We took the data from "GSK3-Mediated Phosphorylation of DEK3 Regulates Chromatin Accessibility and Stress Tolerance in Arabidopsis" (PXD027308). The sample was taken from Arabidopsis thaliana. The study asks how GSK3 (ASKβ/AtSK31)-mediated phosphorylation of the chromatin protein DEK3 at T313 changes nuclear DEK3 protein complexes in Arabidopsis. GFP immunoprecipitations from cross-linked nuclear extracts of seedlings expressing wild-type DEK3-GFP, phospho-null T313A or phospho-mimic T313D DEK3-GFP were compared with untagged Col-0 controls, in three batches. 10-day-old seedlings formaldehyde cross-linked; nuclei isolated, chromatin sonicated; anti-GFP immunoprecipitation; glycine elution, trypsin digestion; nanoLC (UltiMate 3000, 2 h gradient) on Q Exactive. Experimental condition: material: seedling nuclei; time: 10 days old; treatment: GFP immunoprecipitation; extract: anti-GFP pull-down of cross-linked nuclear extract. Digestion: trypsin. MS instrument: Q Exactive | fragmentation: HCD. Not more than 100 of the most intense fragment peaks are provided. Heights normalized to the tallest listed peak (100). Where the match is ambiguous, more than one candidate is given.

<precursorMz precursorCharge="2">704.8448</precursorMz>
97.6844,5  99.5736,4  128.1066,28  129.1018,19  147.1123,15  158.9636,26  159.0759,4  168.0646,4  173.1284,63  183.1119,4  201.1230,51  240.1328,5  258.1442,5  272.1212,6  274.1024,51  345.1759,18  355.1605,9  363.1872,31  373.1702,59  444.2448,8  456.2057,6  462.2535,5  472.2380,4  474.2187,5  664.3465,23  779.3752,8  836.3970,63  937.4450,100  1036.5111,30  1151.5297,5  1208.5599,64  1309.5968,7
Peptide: VTGDVTGDTTVSEK
ID confidence: 99%
Competing matches: none
PTMs: none
Calculated mass: 1407.6729 Da
Matched intensity: 89%
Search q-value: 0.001
Precursor neutral mass: 1407.675 Da
Specificity: one end was not made by the enzyme
Residues the ladder does not order: S12-E13
Peak identities: 937.45 = y9; 1208.56 = y12; 173.13 = a2; 836.40 = y8; 373.17 = b4; 274.10 = internal-TGD; 201.12 = b2; 363.19 = y3; 1036.51 = y10; 664.35 = y6; 129.10 = y1-18; 345.18 = y3-18; 147.11 = y1; 355.16 = b4-18; 444.24 = y4-18; 779.38 = y7; 1309.60 = y13; 272.12 = internal-GDV; 1151.53 = y11; 240.13 = b3-18; 258.14 = b3; 462.25 = y4; 472.24 = b5; 159.08 = internal-TG; 183.11 = b2-18